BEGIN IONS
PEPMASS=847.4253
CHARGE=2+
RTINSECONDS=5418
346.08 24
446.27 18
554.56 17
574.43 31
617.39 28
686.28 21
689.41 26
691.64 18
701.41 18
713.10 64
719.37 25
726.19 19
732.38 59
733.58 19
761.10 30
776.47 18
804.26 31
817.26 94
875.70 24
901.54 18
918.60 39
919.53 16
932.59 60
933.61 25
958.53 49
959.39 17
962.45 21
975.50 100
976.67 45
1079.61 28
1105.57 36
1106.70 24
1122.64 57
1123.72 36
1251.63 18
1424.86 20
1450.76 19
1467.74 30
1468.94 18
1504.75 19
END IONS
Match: ILSEEFGWDK[+43.0058]DLAK (0.90)
Mods: carbamylation on K10 | Elemental formula: C77H116N18O25 | Precursor error: +0.1 ppm | Intensity explained: 52%
Assignments: y4 (446.27); y5 (617.39); y6 (732.38); y7 (918.60); y8 (975.50); y9 (1122.64); y10 (1251.63); y12 (1467.74); b6 (719.37); b7 (776.47); b8 (962.45); y7-NH3 (901.54); y9-NH3 (1105.57); y12-NH3 (1450.76); b6-H2O (701.41); y6 M+1 (733.58); y7 M+1 (919.53); y8 M+1 (976.67); y9-NH3 M+1 (1106.70); y9 M+1 (1123.72); y12 M+1 (1468.94)

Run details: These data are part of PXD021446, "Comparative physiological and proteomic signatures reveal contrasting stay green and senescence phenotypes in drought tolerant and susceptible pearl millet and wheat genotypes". Species listed for the study: Triticum aestivum and [Pennisetum] glaucum subsp. monodii. SDS/phenol protein extraction, SDS-PAGE pre-fractionation, in-gel trypsin digestion; 1 µg peptides on EASY-Spray C18 50 cm column, 90 min gradient, nESI-MS/MS on LTQ Orbitrap Elite, top-20 CID data-dependent acquisition; NSAF label-free quantification. Sample details: extract: total protein, SDS-PAGE pre-fractionated, in-gel tryptic digest. Proteins were digested with trypsin. Spectra were acquired by CID fragmentation; the instrument was LTQ Orbitrap Elite. Expect fragment mass errors of up to 0.5 m/z.